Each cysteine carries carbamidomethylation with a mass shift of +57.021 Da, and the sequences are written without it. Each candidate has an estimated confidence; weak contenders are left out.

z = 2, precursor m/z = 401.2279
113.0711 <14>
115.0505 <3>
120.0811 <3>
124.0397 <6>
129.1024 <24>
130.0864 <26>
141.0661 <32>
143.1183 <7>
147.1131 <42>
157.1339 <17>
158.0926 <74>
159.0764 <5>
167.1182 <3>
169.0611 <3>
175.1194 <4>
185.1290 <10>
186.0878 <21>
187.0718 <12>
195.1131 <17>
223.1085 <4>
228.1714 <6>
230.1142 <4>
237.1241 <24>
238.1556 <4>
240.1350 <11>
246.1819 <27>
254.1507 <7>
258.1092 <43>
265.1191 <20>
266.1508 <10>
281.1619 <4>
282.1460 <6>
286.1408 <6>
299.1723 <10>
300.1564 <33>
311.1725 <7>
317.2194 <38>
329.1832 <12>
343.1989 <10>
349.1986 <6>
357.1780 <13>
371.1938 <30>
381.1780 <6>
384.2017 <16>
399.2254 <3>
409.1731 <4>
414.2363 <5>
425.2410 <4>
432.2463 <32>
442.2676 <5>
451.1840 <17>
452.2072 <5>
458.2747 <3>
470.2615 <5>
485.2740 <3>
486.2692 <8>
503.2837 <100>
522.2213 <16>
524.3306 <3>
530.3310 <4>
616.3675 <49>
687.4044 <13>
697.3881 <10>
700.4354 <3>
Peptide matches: {"NALADAVK": "very high, 99%"}
PTMs: none; Calculated mass: 800.4392 Da; Error: +2.5 ppm; Share of listed intensity explained: 67%; Bonds covered: 7 of 7; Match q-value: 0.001; Protein: Chaperonin GroEL 2 (groEL2, P9WPE7); Taxon: Mycobacterium tuberculosis; Precursor neutral mass: 800.441 Da; Peptide ends: one end was not made by the enzyme
Fragment assignments:
129.1024	y1-H2O
130.0864	y1-NH3
147.1131	y1
157.1339	int(AL-CO)
158.0926	a2
159.0764	int(AD-CO)
169.0611	b2-NH3
185.1290	int(AL)
186.0878	b2
187.0718	int(AD)
228.1714	y2-H2O
246.1819	y2
258.1092	int(ADA)
281.1619	b3-H2O
282.1460	b3-NH3
286.1408	int(DAV)
299.1723	b3
300.1564	int(LAD)
317.2194	y3
357.1780	int(ADAV)
371.1938	int(ALAD)
414.2363	y4-H2O
432.2463	y4
485.2740	y5-H2O
503.2837	y5
616.3675	y6
687.4044	y7

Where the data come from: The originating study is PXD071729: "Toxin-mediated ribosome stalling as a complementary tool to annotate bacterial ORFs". The sample was obtained from Mycobacterium tuberculosis H37Rv. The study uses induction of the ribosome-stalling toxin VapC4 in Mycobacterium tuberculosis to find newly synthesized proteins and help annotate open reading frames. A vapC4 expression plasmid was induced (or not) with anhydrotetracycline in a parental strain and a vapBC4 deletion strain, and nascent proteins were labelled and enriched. Digestion of the proteins employed trypsin. Acquired on Orbitrap Eclipse.